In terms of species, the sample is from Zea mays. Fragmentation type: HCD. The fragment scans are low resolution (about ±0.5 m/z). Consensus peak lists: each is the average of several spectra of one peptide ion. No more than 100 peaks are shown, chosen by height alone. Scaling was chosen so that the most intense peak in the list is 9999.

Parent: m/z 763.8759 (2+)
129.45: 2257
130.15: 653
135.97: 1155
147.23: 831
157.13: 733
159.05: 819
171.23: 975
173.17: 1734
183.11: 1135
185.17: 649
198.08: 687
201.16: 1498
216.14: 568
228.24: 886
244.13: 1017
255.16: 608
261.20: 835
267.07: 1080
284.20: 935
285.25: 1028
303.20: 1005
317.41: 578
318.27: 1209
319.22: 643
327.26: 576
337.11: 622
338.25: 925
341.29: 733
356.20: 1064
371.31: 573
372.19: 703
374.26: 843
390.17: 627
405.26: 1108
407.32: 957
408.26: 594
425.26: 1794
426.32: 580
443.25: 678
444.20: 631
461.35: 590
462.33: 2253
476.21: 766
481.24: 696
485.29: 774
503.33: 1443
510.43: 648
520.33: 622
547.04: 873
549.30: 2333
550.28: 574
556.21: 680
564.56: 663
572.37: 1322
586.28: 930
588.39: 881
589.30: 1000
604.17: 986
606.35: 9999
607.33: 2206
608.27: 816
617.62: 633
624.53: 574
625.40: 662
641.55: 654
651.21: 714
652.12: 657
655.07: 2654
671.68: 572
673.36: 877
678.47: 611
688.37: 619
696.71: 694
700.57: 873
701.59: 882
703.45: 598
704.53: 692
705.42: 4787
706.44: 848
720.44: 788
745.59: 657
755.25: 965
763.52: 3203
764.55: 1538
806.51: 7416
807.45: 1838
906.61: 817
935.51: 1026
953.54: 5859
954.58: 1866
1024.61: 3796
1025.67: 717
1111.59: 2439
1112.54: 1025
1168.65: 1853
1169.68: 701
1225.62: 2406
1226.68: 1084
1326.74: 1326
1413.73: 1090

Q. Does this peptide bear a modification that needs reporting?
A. None to report.

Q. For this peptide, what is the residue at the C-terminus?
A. K (lysine).

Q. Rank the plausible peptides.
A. ISTGGSAFTVGSGSGNK
Certainty: high, 99%

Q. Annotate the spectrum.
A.
606.35: y(7)+
806.51: y(9)+
953.54: y(10)+
705.42: y(8)+
1024.61: y(11)+
655.07: y(15)-H2O++
1111.59: y(12)+
1225.62: y(14)+
549.30: y(6)+
462.33: y(5)+
607.33: y(7)+ 13C
954.58: y(10)+ 13C
1168.65: y(13)+
807.45: y(9)+ 13C
173.17: a(2)+
201.16: b(2)+
503.33: b(6)+
1326.74: y(15)+
318.27: y(3)+
183.11: b(2)-H2O+
405.26: y(4)+
1413.73: y(16)+
1226.68: y(14)+ 13C
935.51: y(10)-H2O+
1112.54: y(12)+ 13C
589.30: y(7)-NH3+
284.20: b(3)-H2O+
588.39: y(7)-H2O+
706.44: y(8)+ 13C
261.20: y(2)+
147.23: y(1)+
485.29: b(6)-H2O+
341.29: b(4)-H2O+
1025.67: y(11)+ 13C
1169.68: y(13)+ 13C
130.15: y(1)-NH3+
688.37: y(8)-NH3+
703.45: b(8)-H2O+
550.28: y(6)+ 13C

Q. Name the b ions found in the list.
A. b2 and b6.